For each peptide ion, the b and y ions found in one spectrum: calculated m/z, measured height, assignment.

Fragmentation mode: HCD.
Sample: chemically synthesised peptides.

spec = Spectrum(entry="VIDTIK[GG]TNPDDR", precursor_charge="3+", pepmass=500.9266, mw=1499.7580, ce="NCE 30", peakList=[(175.119, 19, "y1"), (213.160, 36, "b2"), (251.616, 21, "y4++"), (290.146, 53, "y2"), (328.187, 9, "b3"), (405.173, 7, "y3"), (480.231, 23, "y7++"), (502.226, 100, "y4"), (536.773, 24, "y8++"), (587.297, 13, "y9++"), (616.269, 41, "y5"), (644.810, 14, "y10++"), (701.352, 9, "y11++"), (717.316, 91, "y6"), (959.454, 48, "y7")])

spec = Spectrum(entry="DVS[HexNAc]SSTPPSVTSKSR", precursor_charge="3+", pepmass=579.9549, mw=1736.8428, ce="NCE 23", peakList=[(215.103, 38, "b2"), (262.151, 2, "y2"), (479.769, 53, "y9++"), (530.293, 20, "y10++"), (573.809, 14, "y11++"), (578.326, 3, "y5"), (617.325, 28, "y12++"), (762.381, 49, "y13++"), (861.479, 10, "y8"), (958.532, 100, "y9"), (1059.579, 15, "y10"), (1146.611, 9, "y11")])

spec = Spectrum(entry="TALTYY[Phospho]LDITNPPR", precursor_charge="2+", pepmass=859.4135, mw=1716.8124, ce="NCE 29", peakList=[(173.092, 34, "b2"), (175.119, 5, "y1"), (272.172, 7, "y2"), (286.176, 20, "b3"), (369.224, 100, "y3"), (387.224, 16, "b4"), (483.267, 24, "y4"), (550.287, 4, "b5"), (584.315, 44, "y5"), (666.305, 16, "y10++"), (697.399, 31, "y6"), (716.829, 16, "y11++"), (773.371, 6, "y12++"), (793.317, 8, "b6"), (812.426, 46, "y7"), (906.401, 3, "b7"), (925.510, 52, "y8"), (1021.428, 9, "b8"), (1134.512, 3, "b9"), (1168.540, 74, "y9"), (1331.603, 61, "y10"), (1432.651, 46, "y11"), (1545.735, 5, "y12")])

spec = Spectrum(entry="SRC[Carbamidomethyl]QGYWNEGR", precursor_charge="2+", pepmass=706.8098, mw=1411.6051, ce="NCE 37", peakList=[(175.119, 44, "y1"), (232.140, 100, "y2"), (244.140, 22, "b2"), (361.183, 15, "y3"), (404.171, 15, "b3"), (469.701, 4, "b7++"), (475.226, 26, "y4"), (532.230, 7, "b4"), (589.251, 15, "b5"), (661.305, 48, "y5"), (663.294, 7, "y10++"), (752.314, 37, "b6"), (824.369, 22, "y6"), (881.390, 70, "y7"), (938.394, 26, "b7"), (1009.449, 37, "y8"), (1052.437, 22, "b8"), (1169.479, 52, "y9"), (1181.479, 22, "b9"), (1238.501, 11, "b10")])

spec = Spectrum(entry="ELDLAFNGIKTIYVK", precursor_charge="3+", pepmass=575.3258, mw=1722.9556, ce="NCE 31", peakList=[(147.113, 19, "y1"), (243.134, 6, "b2"), (246.181, 9, "y2"), (358.161, 2, "b3"), (409.245, 7, "y3"), (461.292, 4, "y8++"), (518.313, 17, "y9++"), (522.329, 2, "y4"), (591.848, 54, "y10++"), (623.376, 6, "y5"), (627.366, 100, "y11++"), (683.908, 23, "y12++"), (741.422, 35, "y13++"), (751.471, 9, "y6"), (797.964, 2, "y14++"), (864.555, 2, "y7"), (921.577, 8, "y8"), (1035.620, 7, "y9"), (1182.688, 3, "y10"), (1253.725, 1, "y11")])

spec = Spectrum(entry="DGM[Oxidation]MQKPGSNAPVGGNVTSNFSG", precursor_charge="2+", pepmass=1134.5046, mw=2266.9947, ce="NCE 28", peakList=[(310.140, 19, "y3"), (320.091, 18, "b3"), (424.183, 15, "y4"), (451.132, 33, "b4"), (511.215, 20, "y5"), (579.190, 61, "b5"), (612.262, 39, "y6"), (707.285, 39, "b6"), (711.331, 8, "y7"), (779.343, 20, "b16++"), (804.338, 7, "b7"), (828.877, 38, "b17++"), (879.401, 20, "b18++"), (922.917, 7, "b19++"), (939.417, 28, "y10"), (979.938, 13, "b20++"), (1053.473, 72, "b21++"), (1062.434, 25, "b10"), (1096.989, 10, "b22++"), (1133.471, 100, "b11"), (1135.538, 73, "y12"), (1206.575, 9, "y13"), (1329.593, 34, "b13"), (1386.614, 10, "b14"), (1561.724, 11, "y17")])